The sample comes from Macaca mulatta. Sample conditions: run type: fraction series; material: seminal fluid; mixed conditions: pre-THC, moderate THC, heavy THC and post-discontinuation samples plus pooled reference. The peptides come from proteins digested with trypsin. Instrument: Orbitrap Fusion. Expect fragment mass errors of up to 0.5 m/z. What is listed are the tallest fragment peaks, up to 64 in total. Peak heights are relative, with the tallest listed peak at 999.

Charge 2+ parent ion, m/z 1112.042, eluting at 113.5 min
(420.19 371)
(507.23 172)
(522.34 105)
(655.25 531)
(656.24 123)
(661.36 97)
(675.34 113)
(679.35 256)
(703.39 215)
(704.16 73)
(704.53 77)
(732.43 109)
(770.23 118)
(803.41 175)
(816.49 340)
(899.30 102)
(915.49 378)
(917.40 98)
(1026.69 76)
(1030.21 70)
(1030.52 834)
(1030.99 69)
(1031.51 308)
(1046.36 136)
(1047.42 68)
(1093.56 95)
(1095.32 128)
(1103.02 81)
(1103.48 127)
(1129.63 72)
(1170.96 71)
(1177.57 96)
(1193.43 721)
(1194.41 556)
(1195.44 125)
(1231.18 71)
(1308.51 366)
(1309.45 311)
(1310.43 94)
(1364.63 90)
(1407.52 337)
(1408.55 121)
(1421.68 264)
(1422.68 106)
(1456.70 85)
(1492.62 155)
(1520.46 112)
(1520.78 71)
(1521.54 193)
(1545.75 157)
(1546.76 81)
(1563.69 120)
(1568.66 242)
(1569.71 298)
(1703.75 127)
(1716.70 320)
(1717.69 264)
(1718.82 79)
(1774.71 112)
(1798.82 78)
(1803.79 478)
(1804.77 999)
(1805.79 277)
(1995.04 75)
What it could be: {"(tmtpro)-DSPVLVDFFEDTESYR": "firm, 99%"}
Modified residues: a TMTpro tag on the N-terminus; Calculated mass: 2222.0704 Da; Explained intensity: 57%; From protein: Histidine-rich glycoprotein (EGK_11809, G7MJ28); Residues: 140-155; Neutral mass: 2222.069 Da
Annotated peaks:
(420.19 371) (b1)
(507.23 172) (b2)
(522.34 105) (?)
(655.25 531) (y5)
(656.24 123) (y5 isotope)
(661.36 97) (?)
(675.34 113) (a4)
(679.35 256) (?)
(703.39 215) (b4)
(704.16 73) (?)
(704.53 77) (?)
(732.43 109) (?)
(770.23 118) (y6)
(803.41 175) (?)
(816.49 340) (b5)
(899.30 102) (y7)
(915.49 378) (b6)
(917.40 98) (?)
(1026.69 76) (?)
(1030.21 70) (?)
(1030.52 834) (b7)
(1030.99 69) (?)
(1031.51 308) (?)
(1046.36 136) (y8)
(1047.42 68) (y8 isotope)
(1093.56 95) (?)
(1095.32 128) (?)
(1103.02 81) (prec-H2O²⁺)
(1103.48 127) (?)
(1129.63 72) (?)
(1170.96 71) (?)
(1177.57 96) (b8)
(1193.43 721) (y9)
(1194.41 556) (y9 isotope)
(1195.44 125) (?)
(1231.18 71) (?)
(1308.51 366) (y10)
(1309.45 311) (y10 isotope)
(1310.43 94) (?)
(1364.63 90) (?)
(1407.52 337) (y11)
(1408.55 121) (y11 isotope)
(1421.68 264) (?)
(1422.68 106) (?)
(1456.70 85) (?)
(1492.62 155) (?)
(1520.46 112) (?)
(1520.78 71) (y12)
(1521.54 193) (?)
(1545.75 157) (?)
(1546.76 81) (?)
(1563.69 120) (?)
(1568.66 242) (b11)
(1569.71 298) (?)
(1703.75 127) (?)
(1716.70 320) (y14)
(1717.69 264) (y14 isotope)
(1718.82 79) (?)
(1774.71 112) (?)
(1798.82 78) (b13)
(1803.79 478) (y15)
(1804.77 999) (?)
(1805.79 277) (?)
(1995.04 75) (?)